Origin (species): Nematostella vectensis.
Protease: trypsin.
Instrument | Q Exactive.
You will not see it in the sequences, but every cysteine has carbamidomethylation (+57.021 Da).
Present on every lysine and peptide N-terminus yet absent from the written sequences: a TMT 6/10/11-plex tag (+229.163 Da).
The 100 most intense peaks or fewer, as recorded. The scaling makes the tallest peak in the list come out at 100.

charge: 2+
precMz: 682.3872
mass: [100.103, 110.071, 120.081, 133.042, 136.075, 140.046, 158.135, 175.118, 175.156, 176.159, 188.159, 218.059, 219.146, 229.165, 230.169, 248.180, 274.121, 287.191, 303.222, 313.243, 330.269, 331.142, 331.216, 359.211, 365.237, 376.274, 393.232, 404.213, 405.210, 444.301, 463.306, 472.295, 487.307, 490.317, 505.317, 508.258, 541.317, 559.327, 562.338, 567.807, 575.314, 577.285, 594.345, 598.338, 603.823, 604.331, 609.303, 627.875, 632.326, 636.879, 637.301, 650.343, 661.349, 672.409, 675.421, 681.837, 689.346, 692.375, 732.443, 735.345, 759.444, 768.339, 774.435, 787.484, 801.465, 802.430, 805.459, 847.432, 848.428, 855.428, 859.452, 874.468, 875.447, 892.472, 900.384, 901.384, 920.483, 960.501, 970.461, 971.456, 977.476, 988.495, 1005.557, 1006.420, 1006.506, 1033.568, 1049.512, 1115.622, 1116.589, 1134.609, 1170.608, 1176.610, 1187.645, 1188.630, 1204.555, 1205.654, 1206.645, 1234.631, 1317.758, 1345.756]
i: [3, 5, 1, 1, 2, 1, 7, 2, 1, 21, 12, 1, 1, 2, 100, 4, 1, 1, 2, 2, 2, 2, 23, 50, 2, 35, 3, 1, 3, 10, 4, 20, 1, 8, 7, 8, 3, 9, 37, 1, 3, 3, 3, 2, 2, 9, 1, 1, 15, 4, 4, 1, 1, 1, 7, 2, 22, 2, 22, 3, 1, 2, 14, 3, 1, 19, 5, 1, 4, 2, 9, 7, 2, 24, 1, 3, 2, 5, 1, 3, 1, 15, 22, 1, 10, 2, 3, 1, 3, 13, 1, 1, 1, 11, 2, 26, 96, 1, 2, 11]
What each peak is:
376.274 y1
505.317 y2
562.338 y3
675.421 y4
732.443 y5
892.472 y6
1005.557 y7
359.211 b1
472.295 b2
632.326 b3
689.346 b4
802.430 b5
859.452 b6
988.495 b7
487.307 y2-H2O
874.468 y6-H2O
875.447 y6-NH3
331.216 a1
444.301 a2
604.331 a3
661.349 a4
774.435 a5
960.501 a7
218.059 internal CG
274.121 internal LC
331.142 internal LCG
133.042 imm. C(cam)
230.169 whole tag
What it could be:
1) ELCGIGEK (99%)
Mods: only the fixed ones | Error: +1.1 ppm | Intensity explained: 57% | Bond coverage: 7 of 7 | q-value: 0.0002 | Protein: Death domain-containing protein (NEMVEDRAFT_v1g237924, A7RFT1) | Position in protein: 152-159 | Organism: Nematostella vectensis | Order taken from the database: none